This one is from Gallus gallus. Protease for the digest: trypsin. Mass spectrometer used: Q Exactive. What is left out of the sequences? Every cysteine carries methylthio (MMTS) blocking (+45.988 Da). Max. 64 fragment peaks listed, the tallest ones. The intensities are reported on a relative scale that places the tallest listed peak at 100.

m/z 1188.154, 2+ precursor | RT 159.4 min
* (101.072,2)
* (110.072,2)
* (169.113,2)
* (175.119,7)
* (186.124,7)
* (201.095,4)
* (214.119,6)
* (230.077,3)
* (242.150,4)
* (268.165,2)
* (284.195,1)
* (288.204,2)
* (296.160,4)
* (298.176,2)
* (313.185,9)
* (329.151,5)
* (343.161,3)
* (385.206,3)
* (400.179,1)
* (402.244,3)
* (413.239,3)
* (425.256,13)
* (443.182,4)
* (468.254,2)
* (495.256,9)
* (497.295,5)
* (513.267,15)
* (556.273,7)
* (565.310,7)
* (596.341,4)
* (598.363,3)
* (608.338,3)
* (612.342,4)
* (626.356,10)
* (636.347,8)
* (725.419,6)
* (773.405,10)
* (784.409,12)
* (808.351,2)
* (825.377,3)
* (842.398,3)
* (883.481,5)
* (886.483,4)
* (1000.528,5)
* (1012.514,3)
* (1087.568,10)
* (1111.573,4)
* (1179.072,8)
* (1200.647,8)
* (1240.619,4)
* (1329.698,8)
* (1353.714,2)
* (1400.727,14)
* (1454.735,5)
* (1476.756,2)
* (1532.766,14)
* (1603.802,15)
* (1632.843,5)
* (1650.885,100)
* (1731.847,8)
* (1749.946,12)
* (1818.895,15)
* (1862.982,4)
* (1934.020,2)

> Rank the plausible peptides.
  EALQALVPVTIEVEVPFDLHR, 98%

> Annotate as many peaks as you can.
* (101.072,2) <imm(Q)>
* (110.072,2) <imm(H)>
* (169.113,2) <unassigned>
* (175.119,7) <y1>
* (186.124,7) <unassigned>
* (201.095,4) <unassigned>
* (214.119,6) <unassigned>
* (230.077,3) <unassigned>
* (242.150,4) <int(LQ)>
* (268.165,2) <unassigned>
* (284.195,1) <int(ALV)>
* (288.204,2) <unassigned>
* (296.160,4) <b3-H2O>
* (298.176,2) <int(PVT)>
* (313.185,9) <int(ALQ)>
* (329.151,5) <unassigned>
* (343.161,3) <unassigned>
* (385.206,3) <unassigned>
* (400.179,1) <unassigned>
* (402.244,3) <unassigned>
* (413.239,3) <unassigned>
* (425.256,13) <y3>
* (443.182,4) <unassigned>
* (468.254,2) <unassigned>
* (495.256,9) <b5-H2O>
* (497.295,5) <unassigned>
* (513.267,15) <b5>
* (556.273,7) <unassigned>
* (565.310,7) <unassigned>
* (596.341,4) <unassigned>
* (598.363,3) <unassigned>
* (608.338,3) <b6-H2O>
* (612.342,4) <unassigned>
* (626.356,10) <b6>
* (636.347,8) <unassigned>
* (725.419,6) <b7>
* (773.405,10) <unassigned>
* (784.409,12) <y6>
* (808.351,2) <unassigned>
* (825.377,3) <unassigned>
* (842.398,3) <unassigned>
* (883.481,5) <y7>
* (886.483,4) <unassigned>
* (1000.528,5) <unassigned>
* (1012.514,3) <y8>
* (1087.568,10) <unassigned>
* (1111.573,4) <y9>
* (1179.072,8) <unassigned>
* (1200.647,8) <unassigned>
* (1240.619,4) <y10>
* (1329.698,8) <unassigned>
* (1353.714,2) <y11>
* (1400.727,14) <unassigned>
* (1454.735,5) <unassigned>
* (1476.756,2) <unassigned>
* (1532.766,14) <unassigned>
* (1603.802,15) <unassigned>
* (1632.843,5) <y14-H2O>
* (1650.885,100) <y14>
* (1731.847,8) <unassigned>
* (1749.946,12) <y15>
* (1818.895,15) <unassigned>
* (1862.982,4) <unassigned>
* (1934.020,2) <b18-NH3>
Probably co-isolated: NVDNLSQAMAELSNLHAYNLR [z=2] - 214.119 b2 | 288.204 y2 | 402.244 y3 | 556.273 b5 | 565.310 y4 | 636.347 y5 | 773.405 y6 | 842.398 b8 | 886.483 y7 | 1000.528 y8 | 1087.568 y9 | 1200.647 y10 | 1329.698 y11 | 1400.727 y12